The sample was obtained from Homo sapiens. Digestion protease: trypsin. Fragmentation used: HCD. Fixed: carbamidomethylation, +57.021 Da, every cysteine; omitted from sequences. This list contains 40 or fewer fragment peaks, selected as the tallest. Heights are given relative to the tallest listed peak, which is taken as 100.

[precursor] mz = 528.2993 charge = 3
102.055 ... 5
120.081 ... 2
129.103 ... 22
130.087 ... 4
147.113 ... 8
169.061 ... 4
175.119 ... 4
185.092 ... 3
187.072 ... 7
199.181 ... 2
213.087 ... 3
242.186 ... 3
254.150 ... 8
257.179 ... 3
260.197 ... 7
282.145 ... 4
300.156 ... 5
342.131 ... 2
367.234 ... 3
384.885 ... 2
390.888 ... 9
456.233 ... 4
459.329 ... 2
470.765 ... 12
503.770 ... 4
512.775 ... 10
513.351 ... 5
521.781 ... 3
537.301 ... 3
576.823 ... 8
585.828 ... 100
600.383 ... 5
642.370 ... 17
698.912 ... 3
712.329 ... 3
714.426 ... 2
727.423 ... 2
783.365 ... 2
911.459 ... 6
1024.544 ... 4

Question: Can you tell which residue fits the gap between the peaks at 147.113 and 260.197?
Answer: Observed difference: 113.084. Matching residue: leucine or isoleucine (L/I). Residue mass: 113.084.

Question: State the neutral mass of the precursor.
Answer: 1581.876 Da = 3 × (m/z − 1.00728).

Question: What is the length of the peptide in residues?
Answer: It has 14 residues.

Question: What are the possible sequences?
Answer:
#1 EGILPERAEEAKLK, 0.99

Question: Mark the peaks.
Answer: 102.055: a1, 129.103: y1-H2O, 130.087: y1-NH3, 147.113: y1, 169.061: b2-H2O, 187.072: b2, 242.186: y2-H2O, 260.197: y2, 282.145: b3-H2O, 300.156: b3, 459.329: y4, 537.301: y9++, 576.823: y10-H2O++, 585.828: y10++, 642.370: y11++, 698.912: y12++, 712.329: int PERAEE, 727.423: y13++

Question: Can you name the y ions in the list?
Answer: y1, y2, y4, y9, y10, y11, y12 and y13.

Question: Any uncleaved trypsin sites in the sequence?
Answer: Yes: after R7 and K12 (2 in all).

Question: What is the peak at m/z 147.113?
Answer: Peak m/z 147.113 -> y1: the last residue (K), charge 1+.